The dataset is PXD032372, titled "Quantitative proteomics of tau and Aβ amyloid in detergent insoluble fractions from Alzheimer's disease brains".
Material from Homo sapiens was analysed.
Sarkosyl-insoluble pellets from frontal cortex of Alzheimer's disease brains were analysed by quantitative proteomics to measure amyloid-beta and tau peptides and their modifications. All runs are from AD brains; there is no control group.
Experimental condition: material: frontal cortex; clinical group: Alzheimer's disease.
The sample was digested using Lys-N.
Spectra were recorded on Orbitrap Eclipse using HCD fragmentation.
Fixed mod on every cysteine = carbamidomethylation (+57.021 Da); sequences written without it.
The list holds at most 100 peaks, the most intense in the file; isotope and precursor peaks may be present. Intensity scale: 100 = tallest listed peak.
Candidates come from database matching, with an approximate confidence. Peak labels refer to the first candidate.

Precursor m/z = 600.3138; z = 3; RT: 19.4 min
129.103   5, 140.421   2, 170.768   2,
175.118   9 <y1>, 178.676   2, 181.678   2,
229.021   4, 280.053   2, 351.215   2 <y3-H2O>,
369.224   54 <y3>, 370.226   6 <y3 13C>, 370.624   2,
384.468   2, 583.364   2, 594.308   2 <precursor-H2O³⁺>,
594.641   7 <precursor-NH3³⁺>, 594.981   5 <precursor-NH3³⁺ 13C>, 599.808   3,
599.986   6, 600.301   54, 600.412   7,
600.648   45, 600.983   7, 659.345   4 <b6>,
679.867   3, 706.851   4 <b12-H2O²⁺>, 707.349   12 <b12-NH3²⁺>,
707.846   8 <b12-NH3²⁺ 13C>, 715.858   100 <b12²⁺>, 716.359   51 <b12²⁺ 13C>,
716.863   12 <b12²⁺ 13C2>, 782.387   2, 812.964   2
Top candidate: KSSRAEVRTHYDPPR
Conf.: low
Measured neutral mass: 1797.920 Da